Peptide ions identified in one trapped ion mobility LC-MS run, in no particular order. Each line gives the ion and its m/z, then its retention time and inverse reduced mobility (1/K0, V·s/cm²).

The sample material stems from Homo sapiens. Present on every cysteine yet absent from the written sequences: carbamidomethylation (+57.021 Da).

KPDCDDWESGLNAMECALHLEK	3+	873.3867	82.9	1.078
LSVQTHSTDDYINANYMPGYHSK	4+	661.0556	51.3	0.884
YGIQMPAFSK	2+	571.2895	61.6	0.879
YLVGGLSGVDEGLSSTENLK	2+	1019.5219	71.6	1.208
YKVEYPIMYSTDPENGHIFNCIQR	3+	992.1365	69.6	1.018
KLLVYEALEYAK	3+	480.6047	67.9	0.783
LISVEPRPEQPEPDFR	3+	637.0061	48.3	0.904
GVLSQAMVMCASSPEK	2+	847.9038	56.8	1.048
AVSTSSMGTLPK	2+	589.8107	35.6	0.910
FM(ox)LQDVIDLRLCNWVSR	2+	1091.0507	95.2	1.303
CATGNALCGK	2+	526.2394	7.7	0.862
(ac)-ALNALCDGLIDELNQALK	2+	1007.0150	94.6	1.167
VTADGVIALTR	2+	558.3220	65.3	0.867
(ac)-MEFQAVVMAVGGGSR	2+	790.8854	92.0	1.116
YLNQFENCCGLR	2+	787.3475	44.2	1.002
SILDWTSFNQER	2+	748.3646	76.3	0.996
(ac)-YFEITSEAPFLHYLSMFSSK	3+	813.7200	95.2	0.939
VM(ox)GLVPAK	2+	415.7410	15.7	0.740
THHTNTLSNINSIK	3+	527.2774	12.3	0.793
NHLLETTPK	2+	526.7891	10.0	0.869
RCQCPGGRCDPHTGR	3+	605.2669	29.2	0.826
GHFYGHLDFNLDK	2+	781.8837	48.3	1.043
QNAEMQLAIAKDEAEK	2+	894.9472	26.1	1.144
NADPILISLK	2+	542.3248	61.5	0.877
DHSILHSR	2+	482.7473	6.1	0.830
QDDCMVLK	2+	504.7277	19.9	0.851
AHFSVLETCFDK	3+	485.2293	50.7	0.737
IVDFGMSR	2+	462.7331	37.9	0.782
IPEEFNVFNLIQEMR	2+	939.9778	93.8	1.120
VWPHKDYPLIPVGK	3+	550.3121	48.1	0.825
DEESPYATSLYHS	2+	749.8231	44.3	0.990
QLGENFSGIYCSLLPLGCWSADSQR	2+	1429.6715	90.3	1.367
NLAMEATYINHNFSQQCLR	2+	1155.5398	63.4	1.291
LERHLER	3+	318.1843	3.2	0.696
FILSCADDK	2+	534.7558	34.0	0.864
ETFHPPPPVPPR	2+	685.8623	29.9	0.947
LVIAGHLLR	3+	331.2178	41.8	0.734
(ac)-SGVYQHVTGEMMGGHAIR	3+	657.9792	48.3	0.932
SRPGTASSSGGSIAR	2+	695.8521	6.2	0.953
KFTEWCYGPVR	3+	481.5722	43.7	0.779
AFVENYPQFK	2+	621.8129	49.8	0.922
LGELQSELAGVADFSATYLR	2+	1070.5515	89.6	1.203
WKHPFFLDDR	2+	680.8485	44.8	0.958
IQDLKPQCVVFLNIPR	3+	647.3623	73.4	0.825
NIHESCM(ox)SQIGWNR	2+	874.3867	22.8	1.063
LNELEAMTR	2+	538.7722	36.2	0.859
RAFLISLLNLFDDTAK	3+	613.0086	93.1	0.890
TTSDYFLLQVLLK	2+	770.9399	91.2	1.070
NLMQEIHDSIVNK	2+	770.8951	67.4	1.035
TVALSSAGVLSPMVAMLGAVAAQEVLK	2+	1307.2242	95.3	1.394
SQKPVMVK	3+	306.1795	5.5	0.657
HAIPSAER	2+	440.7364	6.2	0.828
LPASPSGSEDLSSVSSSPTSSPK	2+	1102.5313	41.1	1.206
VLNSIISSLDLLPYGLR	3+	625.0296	92.3	0.898
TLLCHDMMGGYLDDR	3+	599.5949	60.3	0.824
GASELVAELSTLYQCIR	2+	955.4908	91.6	1.228
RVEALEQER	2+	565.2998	7.9	0.885
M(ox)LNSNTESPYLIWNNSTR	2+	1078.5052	67.1	1.175
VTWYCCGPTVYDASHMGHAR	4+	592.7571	50.3	0.851
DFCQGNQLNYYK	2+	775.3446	42.7	1.009
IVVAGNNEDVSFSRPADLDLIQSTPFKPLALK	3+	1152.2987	83.7	1.163